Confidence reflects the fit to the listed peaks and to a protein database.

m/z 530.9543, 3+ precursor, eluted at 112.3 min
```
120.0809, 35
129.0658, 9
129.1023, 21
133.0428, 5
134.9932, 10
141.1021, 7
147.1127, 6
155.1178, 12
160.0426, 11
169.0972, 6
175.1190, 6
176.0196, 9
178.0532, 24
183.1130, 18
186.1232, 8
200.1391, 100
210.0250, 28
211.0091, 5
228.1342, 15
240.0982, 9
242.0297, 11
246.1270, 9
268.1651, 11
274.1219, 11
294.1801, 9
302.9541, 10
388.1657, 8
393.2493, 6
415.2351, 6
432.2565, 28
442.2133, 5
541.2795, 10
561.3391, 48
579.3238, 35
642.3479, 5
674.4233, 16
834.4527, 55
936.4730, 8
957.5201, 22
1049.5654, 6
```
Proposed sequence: EQVGKIDEIFGTVR
P(correct): 0.90
Molecular formula: C70H115N19O23; Calculated monoisotopic mass: 1589.8413 Da; Backbone bonds with an ion: 5 of 13; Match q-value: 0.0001; Source protein: H/ACA ribonucleoprotein complex subunit 1 (Gar1, Q7KVQ0); Organism: Drosophila melanogaster; Precursor neutral mass: 1589.841 Da
Fragment matches: y1 175.1190 | y4 432.2565 | y5 579.3238 | y8 936.4730 | y9 1049.5654 | y4-NH3 415.2351 | b2-H2O 240.0982 | immonium F 120.0809

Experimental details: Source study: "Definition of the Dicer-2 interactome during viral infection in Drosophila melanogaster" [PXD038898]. This sample is of Drosophila melanogaster origin. Sample details: material: whole adult flies; extract: anti-GFP immunoprecipitate. The digest was prepared with trypsin. Acquisition instrument: Q Exactive.